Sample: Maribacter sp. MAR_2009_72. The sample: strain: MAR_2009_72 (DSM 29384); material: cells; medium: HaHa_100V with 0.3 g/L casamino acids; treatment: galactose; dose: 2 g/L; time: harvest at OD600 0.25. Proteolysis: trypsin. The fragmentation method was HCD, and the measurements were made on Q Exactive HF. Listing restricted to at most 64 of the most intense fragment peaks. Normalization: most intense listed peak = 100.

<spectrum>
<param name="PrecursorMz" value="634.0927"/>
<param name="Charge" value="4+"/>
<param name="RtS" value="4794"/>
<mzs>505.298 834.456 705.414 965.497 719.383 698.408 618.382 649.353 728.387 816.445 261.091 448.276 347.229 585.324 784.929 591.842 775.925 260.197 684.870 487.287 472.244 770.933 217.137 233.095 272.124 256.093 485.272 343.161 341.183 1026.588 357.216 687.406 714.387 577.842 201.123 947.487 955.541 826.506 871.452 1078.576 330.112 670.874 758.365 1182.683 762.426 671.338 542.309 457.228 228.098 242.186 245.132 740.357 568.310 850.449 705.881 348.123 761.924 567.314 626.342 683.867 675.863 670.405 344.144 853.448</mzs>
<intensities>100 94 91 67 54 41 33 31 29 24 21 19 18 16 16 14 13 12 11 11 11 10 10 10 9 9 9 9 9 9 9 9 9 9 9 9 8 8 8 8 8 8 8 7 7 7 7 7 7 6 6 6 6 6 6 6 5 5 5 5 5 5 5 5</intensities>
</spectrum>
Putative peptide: KLDDLLKEAGVDASLMESLGTSIK
Confidence in the match: 0.99
Modifications: none
Calculated monoisotopic mass: 2532.3357 Da
Share of listed intensity explained: 86%
Precursor neutral mass: 2532.342 Da
Order not shown by the fragments: K1-L2, I23-K24
Fragment matches: y5 (505.298); y8 (834.456); y7 (705.414); y9 (965.497); b14-H2O²⁺ (719.383); b6 (698.408); y6 (618.382); b12²⁺ (649.353); b14²⁺ (728.387); y8-H2O (816.445); internal-ME (261.091); y4 (448.276); y3 (347.229); b5 (585.324); b15²⁺ (784.929); b11²⁺ (591.842); b15-H2O²⁺ (775.925); y2 (260.197); b13²⁺ (684.870); y5-H2O (487.287); b4 (472.244); internal-LM-CO (217.137); internal-ME-CO (233.095); internal-GVD (272.124); internal-AGVD (343.161); b9 (1026.588); b3 (357.216); y7-H2O (687.406); internal-SL (201.123); y9-H2O (947.487); b8 (955.541); b7 (826.506); y10 (1078.576); internal-MES-H2O (330.112); b11 (1182.683); b10²⁺ (542.309); internal-LDDL (457.228); b2 (242.186); internal-LM (245.132); b16²⁺ (850.449); internal-MES (348.123); b5-H2O (567.314); b13-H2O²⁺ (675.863); internal-LDD (344.144)